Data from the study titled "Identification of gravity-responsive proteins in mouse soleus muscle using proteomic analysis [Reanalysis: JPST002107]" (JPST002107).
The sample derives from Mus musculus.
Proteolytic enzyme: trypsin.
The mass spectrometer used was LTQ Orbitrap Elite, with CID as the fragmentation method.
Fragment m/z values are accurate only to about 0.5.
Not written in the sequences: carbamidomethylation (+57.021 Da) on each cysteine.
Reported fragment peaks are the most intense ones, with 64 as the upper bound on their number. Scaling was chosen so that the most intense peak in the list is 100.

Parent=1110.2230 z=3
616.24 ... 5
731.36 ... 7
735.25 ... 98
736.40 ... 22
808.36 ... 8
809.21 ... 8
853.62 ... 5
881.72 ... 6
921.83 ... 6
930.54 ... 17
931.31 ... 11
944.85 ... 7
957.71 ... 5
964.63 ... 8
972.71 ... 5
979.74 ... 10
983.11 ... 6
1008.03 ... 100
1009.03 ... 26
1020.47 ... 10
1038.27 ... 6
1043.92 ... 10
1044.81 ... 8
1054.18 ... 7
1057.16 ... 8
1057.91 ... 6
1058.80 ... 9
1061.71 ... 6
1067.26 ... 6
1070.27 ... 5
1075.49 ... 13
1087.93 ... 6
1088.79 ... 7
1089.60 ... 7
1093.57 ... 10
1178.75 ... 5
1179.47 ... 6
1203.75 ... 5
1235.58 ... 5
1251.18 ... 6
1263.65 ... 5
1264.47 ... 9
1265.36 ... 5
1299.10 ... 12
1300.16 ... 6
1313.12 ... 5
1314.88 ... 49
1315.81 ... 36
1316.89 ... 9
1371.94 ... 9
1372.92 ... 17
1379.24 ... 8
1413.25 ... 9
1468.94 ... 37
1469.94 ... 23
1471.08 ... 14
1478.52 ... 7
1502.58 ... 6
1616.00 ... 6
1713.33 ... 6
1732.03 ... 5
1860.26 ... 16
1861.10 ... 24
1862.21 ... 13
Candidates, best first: {"VVQCSDLGLDKVPWDFPPDTTLLDLQNNK via the M+1 peak": "probable"}
Modifications: only the fixed ones
Theoretical neutral mass: 3326.6493 Da
From protein: Decorin (Dcn, P28654)
Location: 59-87
Species: Mus musculus
Residues the ladder does not order: V1-G8, D10-K11, P13-D15, P18-T20, D24-L25, Q26-K29
Peak annotations:
616.24 ... 5 ?
731.36 ... 7 ?
735.25 ... 98 y13^2
736.40 ... 22 ?
808.36 ... 8 ?
809.21 ... 8 ?
853.62 ... 5 ?
881.72 ... 6 ?
921.83 ... 6 b16-H2O^2
930.54 ... 17 b16^2
931.31 ... 11 ?
944.85 ... 7 ?
957.71 ... 5 y8
964.63 ... 8 ?
972.71 ... 5 b9
979.74 ... 10 ?
983.11 ... 6 ?
1008.03 ... 100 ?
1009.03 ... 26 ?
1020.47 ... 10 ?
1038.27 ... 6 ?
1043.92 ... 10 ?
1044.81 ... 8 ?
1054.18 ... 7 ?
1057.16 ... 8 y18^2
1057.91 ... 6 ?
1058.80 ... 9 y9
1061.71 ... 6 ?
1067.26 ... 6 ?
1070.27 ... 5 ?
1075.49 ... 13 ?
1087.93 ... 6 ?
1088.79 ... 7 ?
1089.60 ... 7 ?
1093.57 ... 10 ?
1178.75 ... 5 y20^2
1179.47 ... 6 ?
1203.75 ... 5 ?
1235.58 ... 5 y21^2
1251.18 ... 6 ?
1263.65 ... 5 ?
1264.47 ... 9 ?
1265.36 ... 5 ?
1299.10 ... 12 b23^2
1300.16 ... 6 ?
1313.12 ... 5 ?
1314.88 ... 49 b12
1315.81 ... 36 b12 13C
1316.89 ... 9 ?
1371.94 ... 9 y12
1372.92 ... 17 ?
1379.24 ... 8 ?
1413.25 ... 9 b25^2
1468.94 ... 37 y13
1469.94 ... 23 y13 13C
1471.08 ... 14 ?
1478.52 ... 7 ?
1502.58 ... 6 ?
1616.00 ... 6 y14
1713.33 ... 6 ?
1732.03 ... 5 ?
1860.26 ... 16 ?
1861.10 ... 24 ?
1862.21 ... 13 ?